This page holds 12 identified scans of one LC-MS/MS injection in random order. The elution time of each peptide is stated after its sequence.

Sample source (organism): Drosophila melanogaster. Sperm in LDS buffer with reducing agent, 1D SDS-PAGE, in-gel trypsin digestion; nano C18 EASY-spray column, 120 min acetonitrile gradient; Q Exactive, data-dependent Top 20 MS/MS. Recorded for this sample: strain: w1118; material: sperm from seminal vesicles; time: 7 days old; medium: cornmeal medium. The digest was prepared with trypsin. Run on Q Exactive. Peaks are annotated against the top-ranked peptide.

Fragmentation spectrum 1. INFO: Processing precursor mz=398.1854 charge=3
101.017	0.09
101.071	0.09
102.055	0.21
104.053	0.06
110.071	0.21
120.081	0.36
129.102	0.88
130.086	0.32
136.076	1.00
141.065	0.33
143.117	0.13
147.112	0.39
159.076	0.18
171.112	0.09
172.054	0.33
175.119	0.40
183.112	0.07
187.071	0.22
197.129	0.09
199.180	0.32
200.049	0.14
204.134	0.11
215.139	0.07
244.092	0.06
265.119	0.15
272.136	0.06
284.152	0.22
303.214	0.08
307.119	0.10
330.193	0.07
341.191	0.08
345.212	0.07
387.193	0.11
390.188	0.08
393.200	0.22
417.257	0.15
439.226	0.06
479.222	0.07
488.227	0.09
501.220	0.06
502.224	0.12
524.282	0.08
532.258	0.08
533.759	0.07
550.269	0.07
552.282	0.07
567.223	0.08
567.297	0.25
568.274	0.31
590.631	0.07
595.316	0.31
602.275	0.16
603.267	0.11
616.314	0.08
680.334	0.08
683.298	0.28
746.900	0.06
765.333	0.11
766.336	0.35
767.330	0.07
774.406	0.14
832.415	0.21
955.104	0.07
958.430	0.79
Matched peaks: [(110.07, "H immonium"), (129.10, "y1-H2O"), (130.09, "y1-NH3"), (136.08, "Y immonium"), (147.11, "y1"), (159.08, "a2"), (187.07, "b2"), (204.13, "y2"), (244.09, "internal-DAG"), (341.19, "y3"), (501.22, "y4"), (602.28, "y5"), (765.33, "y6")]
Best candidate: ADAGIYTC(+57.02)HGK [confident]
RT: 30.1 min

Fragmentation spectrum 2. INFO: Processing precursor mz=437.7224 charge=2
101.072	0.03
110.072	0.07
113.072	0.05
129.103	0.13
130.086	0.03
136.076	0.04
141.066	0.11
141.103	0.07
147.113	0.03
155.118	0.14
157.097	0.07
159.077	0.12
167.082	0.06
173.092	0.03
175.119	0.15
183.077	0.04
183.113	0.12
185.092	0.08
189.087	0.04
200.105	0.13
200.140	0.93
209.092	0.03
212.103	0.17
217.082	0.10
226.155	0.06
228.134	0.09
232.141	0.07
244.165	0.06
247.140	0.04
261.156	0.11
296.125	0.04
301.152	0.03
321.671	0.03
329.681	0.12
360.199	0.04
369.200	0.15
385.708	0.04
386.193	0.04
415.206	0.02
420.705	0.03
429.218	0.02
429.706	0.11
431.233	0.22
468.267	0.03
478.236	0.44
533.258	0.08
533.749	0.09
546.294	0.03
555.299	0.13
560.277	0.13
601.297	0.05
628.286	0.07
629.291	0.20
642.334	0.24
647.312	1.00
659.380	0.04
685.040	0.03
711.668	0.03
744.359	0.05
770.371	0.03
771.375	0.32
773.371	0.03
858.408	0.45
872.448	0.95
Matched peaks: [(101.07, "Q immonium"), (175.12, "y1"), (200.14, "a2"), (228.13, "b2"), (360.20, "y3"), (431.23, "y4"), (560.28, "y5"), (647.31, "y6")]
Best candidate: NISEAGQR [fairly confident]
RT: 22.7 min

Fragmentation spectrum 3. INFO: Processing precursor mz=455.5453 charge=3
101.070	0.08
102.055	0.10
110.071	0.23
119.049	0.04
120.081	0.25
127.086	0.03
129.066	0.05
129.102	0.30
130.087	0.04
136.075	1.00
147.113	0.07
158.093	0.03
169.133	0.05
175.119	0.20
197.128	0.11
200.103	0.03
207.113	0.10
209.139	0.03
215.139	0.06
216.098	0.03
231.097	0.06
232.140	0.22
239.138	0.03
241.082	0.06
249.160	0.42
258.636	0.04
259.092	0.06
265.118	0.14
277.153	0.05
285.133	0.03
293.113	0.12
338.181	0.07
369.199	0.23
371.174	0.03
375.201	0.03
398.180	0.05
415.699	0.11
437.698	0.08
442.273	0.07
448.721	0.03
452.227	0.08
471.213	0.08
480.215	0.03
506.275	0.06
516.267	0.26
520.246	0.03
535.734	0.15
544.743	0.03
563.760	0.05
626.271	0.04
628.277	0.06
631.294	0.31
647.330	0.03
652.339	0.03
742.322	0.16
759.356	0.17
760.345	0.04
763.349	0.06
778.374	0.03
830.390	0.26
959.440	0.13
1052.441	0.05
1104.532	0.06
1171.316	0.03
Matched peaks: [(101.07, "Q immonium"), (102.06, "E immonium"), (110.07, "H immonium"), (120.08, "F immonium"), (136.08, "Y immonium"), (158.09, "y1-NH3"), (175.12, "y1"), (200.10, "internal-AQ"), (231.10, "internal-EE-CO"), (232.14, "y2"), (241.08, "internal-EE-H2O"), (249.16, "a2"), (258.64, "y4^2"), (259.09, "internal-EE"), (265.12, "internal-YE-CO"), (277.15, "b2"), (285.13, "internal-FH"), (293.11, "internal-YE"), (369.20, "y3"), (371.17, "y6-H2O^2"), (415.70, "y7^2"), (471.21, "y8-H2O^2"), (480.22, "y8^2"), (516.27, "y4"), (535.73, "y9-H2O^2"), (544.74, "y9^2"), (626.27, "y10^2"), (631.29, "y5"), (742.32, "y6-NH3"), (759.36, "y6"), (830.39, "y7"), (959.44, "y8")]
Best candidate: LYEEAQDFHGR [confident]
RT: 41.1 min

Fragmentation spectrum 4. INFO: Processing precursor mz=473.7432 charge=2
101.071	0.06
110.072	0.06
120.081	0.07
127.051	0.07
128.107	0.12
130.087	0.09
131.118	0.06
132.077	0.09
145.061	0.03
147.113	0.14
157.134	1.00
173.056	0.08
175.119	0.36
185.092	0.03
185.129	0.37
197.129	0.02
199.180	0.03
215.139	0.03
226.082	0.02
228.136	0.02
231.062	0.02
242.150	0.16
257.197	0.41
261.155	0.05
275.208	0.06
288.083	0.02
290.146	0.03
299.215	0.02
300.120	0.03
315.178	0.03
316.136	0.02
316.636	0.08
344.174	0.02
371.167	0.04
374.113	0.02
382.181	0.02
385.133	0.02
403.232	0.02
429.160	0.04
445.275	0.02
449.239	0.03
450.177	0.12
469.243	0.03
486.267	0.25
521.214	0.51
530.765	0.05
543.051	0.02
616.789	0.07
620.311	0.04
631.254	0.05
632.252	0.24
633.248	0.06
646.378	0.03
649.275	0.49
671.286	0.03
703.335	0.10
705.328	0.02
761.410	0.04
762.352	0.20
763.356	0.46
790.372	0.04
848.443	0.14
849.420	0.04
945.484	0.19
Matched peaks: [(101.07, "Q immonium"), (157.13, "a2"), (175.12, "y1"), (185.13, "b2"), (242.15, "internal-IQ"), (290.15, "y2"), (316.14, "y5-H2O^2"), (450.18, "y3"), (521.21, "y4"), (632.25, "y5-NH3"), (649.28, "y5"), (762.35, "y6")]
Best candidate: ALIQAC(+57.02)DR [confident]
RT: 37.3 min

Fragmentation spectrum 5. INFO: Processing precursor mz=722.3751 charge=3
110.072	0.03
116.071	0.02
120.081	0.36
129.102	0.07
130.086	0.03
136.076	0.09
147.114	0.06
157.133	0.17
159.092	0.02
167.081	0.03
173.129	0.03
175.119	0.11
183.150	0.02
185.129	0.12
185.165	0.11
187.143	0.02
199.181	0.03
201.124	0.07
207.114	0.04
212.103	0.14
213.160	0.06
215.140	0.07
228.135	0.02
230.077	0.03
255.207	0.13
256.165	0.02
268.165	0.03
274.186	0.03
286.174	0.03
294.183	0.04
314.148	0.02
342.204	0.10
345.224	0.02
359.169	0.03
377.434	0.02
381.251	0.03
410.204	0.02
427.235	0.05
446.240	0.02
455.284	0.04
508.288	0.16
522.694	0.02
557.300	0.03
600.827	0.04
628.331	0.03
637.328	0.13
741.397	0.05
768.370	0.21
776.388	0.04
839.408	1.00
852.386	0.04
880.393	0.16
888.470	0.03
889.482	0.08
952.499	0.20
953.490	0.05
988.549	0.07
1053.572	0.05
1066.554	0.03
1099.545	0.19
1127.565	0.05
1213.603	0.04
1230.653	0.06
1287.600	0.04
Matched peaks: [(120.08, "F immonium"), (136.08, "Y immonium"), (157.13, "a2"), (175.12, "y1"), (185.13, "b2"), (187.14, "internal-LT-CO"), (212.10, "internal-NP"), (215.14, "internal-LT"), (228.14, "internal-NI"), (230.08, "internal-DN"), (268.17, "b3-H2O"), (274.19, "y2"), (286.17, "b3"), (345.22, "y3"), (359.17, "internal-PNF"), (381.25, "b4-H2O"), (446.24, "internal-NFIA"), (508.29, "y4"), (628.33, "b6"), (637.33, "y5"), (768.37, "y6"), (839.41, "y7"), (952.50, "b9"), (1066.55, "b10"), (1099.55, "y9"), (1213.60, "b11")]
Best candidate: ALTLDNINPNFIAMEYAVR [confident]
RT: 89.4 min

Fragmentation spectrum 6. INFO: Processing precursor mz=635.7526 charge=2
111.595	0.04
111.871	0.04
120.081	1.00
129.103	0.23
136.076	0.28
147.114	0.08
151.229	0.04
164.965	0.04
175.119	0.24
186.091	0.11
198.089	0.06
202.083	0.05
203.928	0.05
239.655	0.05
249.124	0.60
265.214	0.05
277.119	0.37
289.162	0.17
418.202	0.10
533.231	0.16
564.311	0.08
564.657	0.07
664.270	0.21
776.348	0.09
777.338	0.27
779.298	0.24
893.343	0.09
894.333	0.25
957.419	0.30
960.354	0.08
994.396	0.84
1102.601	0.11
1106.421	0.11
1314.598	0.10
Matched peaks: [(120.08, "F immonium"), (175.12, "y1"), (249.12, "a2"), (277.12, "b2"), (289.16, "y2"), (418.20, "y3"), (533.23, "y4"), (664.27, "y5"), (779.30, "y6"), (893.34, "y7"), (994.40, "y8")]
Best candidate: FETNDMDENR [confident]
RT: 37.4 min

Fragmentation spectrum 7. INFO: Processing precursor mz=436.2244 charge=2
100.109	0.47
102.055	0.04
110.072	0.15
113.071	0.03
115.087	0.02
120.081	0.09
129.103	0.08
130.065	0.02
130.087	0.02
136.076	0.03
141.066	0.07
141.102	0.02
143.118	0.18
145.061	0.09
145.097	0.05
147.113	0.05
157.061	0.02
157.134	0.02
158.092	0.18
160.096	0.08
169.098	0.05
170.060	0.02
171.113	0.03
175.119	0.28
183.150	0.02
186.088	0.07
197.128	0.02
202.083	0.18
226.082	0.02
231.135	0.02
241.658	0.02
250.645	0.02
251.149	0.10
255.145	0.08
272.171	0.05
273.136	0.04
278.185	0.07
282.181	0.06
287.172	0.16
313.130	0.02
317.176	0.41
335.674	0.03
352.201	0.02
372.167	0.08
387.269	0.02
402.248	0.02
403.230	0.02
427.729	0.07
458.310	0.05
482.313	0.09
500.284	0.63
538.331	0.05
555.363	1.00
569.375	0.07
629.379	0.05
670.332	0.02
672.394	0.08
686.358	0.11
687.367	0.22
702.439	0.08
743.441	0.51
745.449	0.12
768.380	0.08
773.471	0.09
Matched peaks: [(158.09, "a2"), (175.12, "y1"), (186.09, "b2"), (250.65, "y4^2"), (372.17, "b3"), (403.23, "y3"), (500.28, "y4"), (686.36, "y5")]
Best candidate: NAWPLDR [fairly confident]
RT: 52.3 min

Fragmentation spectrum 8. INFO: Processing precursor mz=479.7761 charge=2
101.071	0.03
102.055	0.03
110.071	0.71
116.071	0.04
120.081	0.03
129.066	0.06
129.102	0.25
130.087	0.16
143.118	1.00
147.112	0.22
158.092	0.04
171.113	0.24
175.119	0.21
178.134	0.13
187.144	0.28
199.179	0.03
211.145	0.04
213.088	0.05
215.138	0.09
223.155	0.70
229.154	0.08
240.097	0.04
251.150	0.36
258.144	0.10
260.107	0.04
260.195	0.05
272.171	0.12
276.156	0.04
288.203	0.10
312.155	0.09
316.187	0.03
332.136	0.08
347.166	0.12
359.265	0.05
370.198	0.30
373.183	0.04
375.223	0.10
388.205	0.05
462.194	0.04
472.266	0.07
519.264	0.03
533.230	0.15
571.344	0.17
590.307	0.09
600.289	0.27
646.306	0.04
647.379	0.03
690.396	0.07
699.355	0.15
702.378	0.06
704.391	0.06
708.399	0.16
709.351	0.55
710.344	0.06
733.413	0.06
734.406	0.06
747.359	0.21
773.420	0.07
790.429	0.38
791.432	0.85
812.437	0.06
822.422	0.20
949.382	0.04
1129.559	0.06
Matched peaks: [(110.07, "H immonium"), (129.10, "y1-H2O"), (130.09, "y1-NH3"), (147.11, "y1"), (223.16, "a2"), (251.15, "b2"), (260.20, "y2"), (312.16, "internal-PDV"), (359.27, "y3"), (370.20, "b3-H2O"), (388.21, "b3"), (571.34, "y5"), (600.29, "b5"), (690.40, "y6-H2O"), (699.36, "b6"), (708.40, "y6"), (812.44, "b7")]
Best candidate: HIHPDVIK [confident]
RT: 43.1 min

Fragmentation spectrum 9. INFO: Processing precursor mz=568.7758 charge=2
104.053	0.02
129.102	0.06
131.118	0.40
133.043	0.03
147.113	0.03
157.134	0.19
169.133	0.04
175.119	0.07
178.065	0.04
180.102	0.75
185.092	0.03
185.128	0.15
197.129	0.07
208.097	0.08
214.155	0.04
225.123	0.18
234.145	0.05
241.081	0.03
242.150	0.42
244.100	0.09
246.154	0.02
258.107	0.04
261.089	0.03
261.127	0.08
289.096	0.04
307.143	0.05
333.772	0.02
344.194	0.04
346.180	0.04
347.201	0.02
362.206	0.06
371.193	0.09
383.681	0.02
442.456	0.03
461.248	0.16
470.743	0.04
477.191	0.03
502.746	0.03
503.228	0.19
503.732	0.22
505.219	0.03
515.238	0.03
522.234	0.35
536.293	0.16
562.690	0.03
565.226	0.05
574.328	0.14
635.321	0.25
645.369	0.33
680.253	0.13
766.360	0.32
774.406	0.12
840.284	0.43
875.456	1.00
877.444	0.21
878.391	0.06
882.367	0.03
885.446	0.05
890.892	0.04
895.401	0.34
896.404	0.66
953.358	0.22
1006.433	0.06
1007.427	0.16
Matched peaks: [(104.05, "M immonium"), (129.10, "y1-H2O"), (133.04, "C(cam) immonium"), (147.11, "y1"), (214.16, "a2"), (225.12, "b2-NH3"), (234.15, "y2"), (242.15, "b2"), (344.19, "y3-H2O"), (362.21, "y3"), (371.19, "b3"), (383.68, "y6^2"), (503.23, "y8-H2O^2"), (503.73, "y8-H2O^2 isotope"), (522.23, "y4"), (635.32, "y5"), (766.36, "y6"), (895.40, "y7"), (1006.43, "y8-NH3")]
Best candidate: LQEMIC(+57.02)QSK [confident]
Likely co-fragmented peptide: LM(+15.99)TEALNTAR, 2+, precursor 568.29. Ions: y1 175.12, y2 246.15, b2 261.13, y4 461.25, y5 574.33, y6 645.37, y7 774.41, y8 875.46
RT: 38.6 min

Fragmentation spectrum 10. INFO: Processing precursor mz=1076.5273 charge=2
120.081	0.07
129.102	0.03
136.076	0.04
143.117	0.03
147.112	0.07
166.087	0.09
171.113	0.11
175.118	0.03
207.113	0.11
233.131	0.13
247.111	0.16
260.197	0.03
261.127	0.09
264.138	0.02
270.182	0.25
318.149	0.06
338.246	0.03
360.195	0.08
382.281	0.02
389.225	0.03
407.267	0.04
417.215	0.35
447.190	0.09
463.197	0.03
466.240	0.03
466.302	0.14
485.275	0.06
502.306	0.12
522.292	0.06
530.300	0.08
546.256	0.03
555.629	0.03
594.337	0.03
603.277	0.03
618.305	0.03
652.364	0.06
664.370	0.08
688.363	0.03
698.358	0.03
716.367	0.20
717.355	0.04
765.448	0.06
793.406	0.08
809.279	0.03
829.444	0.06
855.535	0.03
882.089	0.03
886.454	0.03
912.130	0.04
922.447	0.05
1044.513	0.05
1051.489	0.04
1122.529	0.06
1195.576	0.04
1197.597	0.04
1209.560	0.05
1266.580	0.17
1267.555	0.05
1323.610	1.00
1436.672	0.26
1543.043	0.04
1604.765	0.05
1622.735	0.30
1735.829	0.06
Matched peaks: [(120.08, "F immonium"), (129.10, "y1-H2O"), (143.12, "a2"), (147.11, "y1"), (171.11, "b2"), (233.13, "internal-M(+15.99)I-CO"), (247.11, "internal-VM(+15.99)"), (260.20, "y2"), (261.13, "internal-M(+15.99)I"), (270.18, "b3"), (318.15, "internal-M(+15.99)IG"), (360.20, "internal-IVM(+15.99)"), (407.27, "y3"), (417.22, "b4"), (447.19, "internal-M(+15.99)IGE"), (466.30, "b5-CH4SO"), (502.31, "a5"), (522.29, "y4"), (530.30, "b5"), (652.36, "b7-CH4SO"), (664.37, "y6"), (698.36, "b7-H2O"), (716.37, "b7"), (765.45, "b8-CH4SO"), (793.41, "y7"), (829.44, "b8"), (886.45, "b9"), (922.45, "y8"), (1051.49, "y9"), (1122.53, "y10"), (1209.56, "y11"), (1266.58, "y12"), (1323.61, "y13"), (1436.67, "y14"), (1604.77, "y16-H2O"), (1622.74, "y16"), (1735.83, "y17")]
Best candidate: GIVM(+15.99)IGEIGGSAEEEAADFLK [confident]
RT: 88.3 min

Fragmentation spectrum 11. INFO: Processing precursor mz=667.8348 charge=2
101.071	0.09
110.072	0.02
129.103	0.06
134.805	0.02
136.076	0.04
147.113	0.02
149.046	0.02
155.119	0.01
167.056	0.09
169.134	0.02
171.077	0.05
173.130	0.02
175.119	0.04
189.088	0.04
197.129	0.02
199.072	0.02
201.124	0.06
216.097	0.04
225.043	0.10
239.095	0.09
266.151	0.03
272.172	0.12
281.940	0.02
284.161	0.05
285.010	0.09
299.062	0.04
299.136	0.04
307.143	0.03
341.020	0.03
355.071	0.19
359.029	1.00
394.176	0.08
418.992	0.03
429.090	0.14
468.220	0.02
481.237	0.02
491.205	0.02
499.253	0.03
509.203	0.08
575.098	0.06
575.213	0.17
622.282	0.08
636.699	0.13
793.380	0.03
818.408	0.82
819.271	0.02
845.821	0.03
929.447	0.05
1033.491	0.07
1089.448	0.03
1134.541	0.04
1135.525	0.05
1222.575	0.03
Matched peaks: [(101.07, "Q immonium"), (129.10, "y1-H2O"), (147.11, "y1"), (173.13, "a2"), (201.12, "b2"), (284.16, "b3-H2O"), (307.14, "y2"), (394.18, "y3"), (499.25, "b5-H2O"), (509.20, "y4"), (622.28, "y5"), (818.41, "y7"), (929.45, "y8-NH3"), (1033.49, "y9"), (1134.54, "y10")]
Best candidate: LSTSQPVLDSC(+57.02)K [confident]
RT: 41.9 min

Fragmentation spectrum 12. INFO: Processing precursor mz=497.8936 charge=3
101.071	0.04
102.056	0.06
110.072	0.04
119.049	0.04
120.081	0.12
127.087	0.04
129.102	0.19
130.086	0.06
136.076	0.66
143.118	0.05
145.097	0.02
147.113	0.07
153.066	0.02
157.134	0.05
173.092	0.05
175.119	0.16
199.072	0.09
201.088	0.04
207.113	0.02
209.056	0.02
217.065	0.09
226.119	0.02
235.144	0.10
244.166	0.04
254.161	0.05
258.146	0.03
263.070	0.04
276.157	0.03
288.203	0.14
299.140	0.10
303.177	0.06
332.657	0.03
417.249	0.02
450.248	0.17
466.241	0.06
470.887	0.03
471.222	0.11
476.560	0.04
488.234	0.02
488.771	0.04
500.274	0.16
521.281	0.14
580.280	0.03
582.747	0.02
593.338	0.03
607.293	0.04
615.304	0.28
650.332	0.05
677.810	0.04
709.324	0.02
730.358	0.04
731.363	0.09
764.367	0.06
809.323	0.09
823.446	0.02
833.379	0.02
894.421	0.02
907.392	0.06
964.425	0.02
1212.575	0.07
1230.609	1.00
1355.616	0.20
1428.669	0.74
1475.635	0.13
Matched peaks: [(101.07, "Q immonium"), (102.06, "E immonium"), (120.08, "F immonium"), (175.12, "y1"), (199.07, "b2-CH4SO"), (263.07, "b2"), (303.18, "y2"), (450.25, "y3"), (476.56, "precursor-CH4SO^3"), (521.28, "y4"), (615.30, "y10^2"), (650.33, "y5"), (764.37, "y6"), (907.39, "b8-CH4SO"), (1212.58, "y10-NH3")]
Best candidate: M(+15.99)DPRPDNEAFQR [confident]
RT: 37.0 min